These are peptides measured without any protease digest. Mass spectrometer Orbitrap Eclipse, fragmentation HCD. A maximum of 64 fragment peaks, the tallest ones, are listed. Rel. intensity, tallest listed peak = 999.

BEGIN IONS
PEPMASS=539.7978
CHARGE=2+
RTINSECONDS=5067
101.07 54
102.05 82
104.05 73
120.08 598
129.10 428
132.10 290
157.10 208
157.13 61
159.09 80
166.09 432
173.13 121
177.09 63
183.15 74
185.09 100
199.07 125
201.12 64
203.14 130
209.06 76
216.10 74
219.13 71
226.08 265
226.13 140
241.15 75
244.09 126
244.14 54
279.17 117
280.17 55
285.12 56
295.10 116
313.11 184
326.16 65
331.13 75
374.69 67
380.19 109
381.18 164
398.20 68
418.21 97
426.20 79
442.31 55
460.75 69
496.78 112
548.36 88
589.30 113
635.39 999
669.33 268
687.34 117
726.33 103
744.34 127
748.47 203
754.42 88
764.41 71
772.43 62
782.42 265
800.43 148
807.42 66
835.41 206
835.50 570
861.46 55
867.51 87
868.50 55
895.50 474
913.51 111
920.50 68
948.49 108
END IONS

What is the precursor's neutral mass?
(m/z − 1.00728) × 2 = 1077.581 Da.

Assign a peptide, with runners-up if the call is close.
ENSISRLLF (very high, 99%)

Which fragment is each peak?
102.05: a1+
120.08: immonium F
166.09: y1+
173.13: internal SI-CO
201.12: internal SI
216.10: a2+
226.08: b2-H2O+
226.13: internal SR-H2O
244.09: b2+
244.14: internal SR
279.17: y2+
313.11: b3-H2O+
331.13: b3+
426.20: b4-H2O+
548.36: y4+
635.39: y5+
669.33: b6-H2O+
687.34: b6+
748.47: y6+
772.43: a7+
782.42: b7-H2O+
800.43: b7+
835.50: y7+
895.50: b8-H2O+
913.51: b8+